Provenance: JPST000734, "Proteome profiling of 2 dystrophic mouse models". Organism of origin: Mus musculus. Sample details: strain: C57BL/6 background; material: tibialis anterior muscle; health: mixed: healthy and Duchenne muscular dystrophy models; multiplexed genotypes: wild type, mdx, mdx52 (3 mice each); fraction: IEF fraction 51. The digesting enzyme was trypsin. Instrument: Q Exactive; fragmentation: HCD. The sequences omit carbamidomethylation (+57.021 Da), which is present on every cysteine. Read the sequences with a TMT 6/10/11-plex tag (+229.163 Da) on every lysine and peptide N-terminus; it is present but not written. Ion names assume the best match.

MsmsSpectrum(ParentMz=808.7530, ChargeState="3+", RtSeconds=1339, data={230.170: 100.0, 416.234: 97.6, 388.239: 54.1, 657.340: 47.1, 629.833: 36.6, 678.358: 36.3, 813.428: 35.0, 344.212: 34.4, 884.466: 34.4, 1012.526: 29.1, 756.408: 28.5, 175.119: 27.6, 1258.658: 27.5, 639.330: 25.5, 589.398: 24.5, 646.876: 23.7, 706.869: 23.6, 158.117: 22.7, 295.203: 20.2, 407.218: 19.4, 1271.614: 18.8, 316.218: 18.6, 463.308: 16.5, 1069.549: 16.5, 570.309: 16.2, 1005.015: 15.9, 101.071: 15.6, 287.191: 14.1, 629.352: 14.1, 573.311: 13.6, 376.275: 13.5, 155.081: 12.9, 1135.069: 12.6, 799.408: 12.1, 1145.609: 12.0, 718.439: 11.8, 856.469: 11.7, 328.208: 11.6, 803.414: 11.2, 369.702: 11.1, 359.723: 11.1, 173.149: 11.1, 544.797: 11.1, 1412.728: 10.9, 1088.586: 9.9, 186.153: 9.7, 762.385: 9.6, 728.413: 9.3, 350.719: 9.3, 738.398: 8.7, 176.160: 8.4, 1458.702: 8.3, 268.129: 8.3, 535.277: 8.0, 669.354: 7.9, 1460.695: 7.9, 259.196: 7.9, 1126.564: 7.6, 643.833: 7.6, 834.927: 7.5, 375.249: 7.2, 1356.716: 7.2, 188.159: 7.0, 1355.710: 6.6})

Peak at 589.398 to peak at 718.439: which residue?
The peaks are 129.041 apart, matching glutamate (E) with residue mass 129.043.

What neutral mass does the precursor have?
Neutral mass: 2423.237 Da; formula: (m/z − 1.00728) × 3.

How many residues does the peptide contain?
The peptide is 21 residues long.

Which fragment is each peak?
{"175.119": "y1 +R", "589.398": "y3 +GK", "295.203": "y3++", "718.439": "y4 +E", "359.723": "y4++", "1088.586": "y8", "544.797": "y8++", "1145.609": "y9 +G", "573.311": "y9++", "1258.658": "y10 +P[Oxidation]", "629.833": "y10++", "1355.710": "y11 +P", "678.358": "y11++", "1412.728": "y12 +G", "706.869": "y12++", "834.927": "y15++ +GAQ", "1005.015": "y19++", "287.191": "b1 +G", "416.234": "b2 +E", "570.309": "b4 +PG", "657.340": "b5 +S", "756.408": "b6 +V", "813.428": "b7 +G", "884.466": "b8 +A", "1012.526": "b9 +Q", "1069.549": "b10 +G", "350.719": "y4-H2O++", "669.354": "y11-H2O++", "762.385": "y13-NH3++", "639.330": "b5-H2O", "738.398": "b6-H2O", "259.196": "a1", "388.239": "a2", "728.413": "a6", "856.469": "a8", "155.081": "int. PG", "268.129": "int. GPP[Oxidation]", "101.071": "imm(Q)", "230.170": "tag ion", "1356.716": "y11 isotope"}

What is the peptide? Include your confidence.
1) GEPGSVGAQGPP[Oxidation]GPSGEEGKR (prob. 90%)

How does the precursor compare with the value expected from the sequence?
Referenced to the computed m/z of 808.7555, the error is -3.1 ppm.

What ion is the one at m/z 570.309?
m/z 570.309 is due to b4, that is, the first 4 residues (GEPG), charge 1+.